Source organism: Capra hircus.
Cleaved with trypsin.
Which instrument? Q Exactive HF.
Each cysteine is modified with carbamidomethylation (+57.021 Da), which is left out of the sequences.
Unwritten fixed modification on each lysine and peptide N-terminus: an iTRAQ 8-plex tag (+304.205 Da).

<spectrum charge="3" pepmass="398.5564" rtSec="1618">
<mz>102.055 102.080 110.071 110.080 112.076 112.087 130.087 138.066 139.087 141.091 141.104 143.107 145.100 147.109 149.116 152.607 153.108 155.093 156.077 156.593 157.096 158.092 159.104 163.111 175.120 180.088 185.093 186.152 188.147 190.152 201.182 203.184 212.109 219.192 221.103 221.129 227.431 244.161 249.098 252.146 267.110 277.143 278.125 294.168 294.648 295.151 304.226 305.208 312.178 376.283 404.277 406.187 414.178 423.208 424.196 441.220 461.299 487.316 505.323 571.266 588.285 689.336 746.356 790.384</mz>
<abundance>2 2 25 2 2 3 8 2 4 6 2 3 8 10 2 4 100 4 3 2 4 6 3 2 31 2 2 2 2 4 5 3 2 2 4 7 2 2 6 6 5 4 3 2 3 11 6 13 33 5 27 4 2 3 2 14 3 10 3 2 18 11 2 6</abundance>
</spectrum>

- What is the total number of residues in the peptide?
  Residue count: 7.

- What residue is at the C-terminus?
  Arginine, i.e. R.

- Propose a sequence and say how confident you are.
  VTTFEHR, confident

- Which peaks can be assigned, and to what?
  - imm E, 102.055
- imm H, 110.071
- imm R-NH3, 112.087
- y2^2+, 156.593
- y1-NH3, 158.092
- y1, 175.120
- y3-H2O^2+, 212.109
- EH-H2O internal, 249.098
- EH internal, 267.110
- y2-H2O, 294.168
- y4^2+, 294.648
- y2-NH3, 295.151
- y2, 312.178
- a1, 376.283
- b1, 404.277
- FEH internal, 414.178
- y3-H2O, 423.208
- y3-NH3, 424.196
- y3, 441.220
- b2-H2O, 487.316
- b2, 505.323
- y4-NH3, 571.266
- y4, 588.285
- y5, 689.336
- y6, 790.384

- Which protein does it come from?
  Guanine nucleotide-binding protein subunit alpha (A0A8C2NSR2), residues 116 to 122 (shared; other genes: 2).

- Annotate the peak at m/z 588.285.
  m/z 588.285 is labelled y4, which refers to the last 4 residues (FEHR), charge 1+.

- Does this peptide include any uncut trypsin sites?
  Count: 0.